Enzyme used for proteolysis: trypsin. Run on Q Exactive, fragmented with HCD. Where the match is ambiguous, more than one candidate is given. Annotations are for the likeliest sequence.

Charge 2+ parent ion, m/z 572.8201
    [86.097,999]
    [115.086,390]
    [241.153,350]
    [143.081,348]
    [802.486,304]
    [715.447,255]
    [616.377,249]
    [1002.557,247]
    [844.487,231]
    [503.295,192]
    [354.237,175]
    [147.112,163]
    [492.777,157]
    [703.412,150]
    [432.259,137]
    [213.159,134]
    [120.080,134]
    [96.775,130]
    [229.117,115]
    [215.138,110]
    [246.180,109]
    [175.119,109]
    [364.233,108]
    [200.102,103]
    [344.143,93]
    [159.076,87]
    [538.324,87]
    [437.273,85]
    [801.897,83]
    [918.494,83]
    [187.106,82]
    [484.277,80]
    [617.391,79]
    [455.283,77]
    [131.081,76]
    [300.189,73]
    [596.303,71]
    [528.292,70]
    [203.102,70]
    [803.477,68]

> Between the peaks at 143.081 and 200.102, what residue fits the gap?
Gap: 57.021 | Match: glycine (G) | Residue mass: 57.021

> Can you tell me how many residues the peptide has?
The peptide has 11 residues.

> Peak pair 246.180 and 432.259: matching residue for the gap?
The separation is 186.079, consistent with tryptophan (W) at residue mass 186.079.

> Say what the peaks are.
147.112 [y1 +K]; 246.180 [y2 +V]; 432.259 [y3 +W]; 503.295 [y4 +A]; 616.377 [y5 +L]; 715.447 [y6 +V]; 844.487 [y7 +E]; 1002.557 [y9 +GT]; 143.081 [b2 +AA]; 200.102 [b3 +G]; 492.777 [y9-H2O^2+]; 528.292 [y10-H2O^2+]; 115.086 [a2]; 131.081 [internal GT-CO]; 159.076 [internal GT]; 213.159 [internal VL]; 229.117 [internal EV]; 86.097 [immonium L/I]

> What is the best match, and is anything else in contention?
1. AAGTEVLAWVK (secure)

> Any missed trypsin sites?
Zero.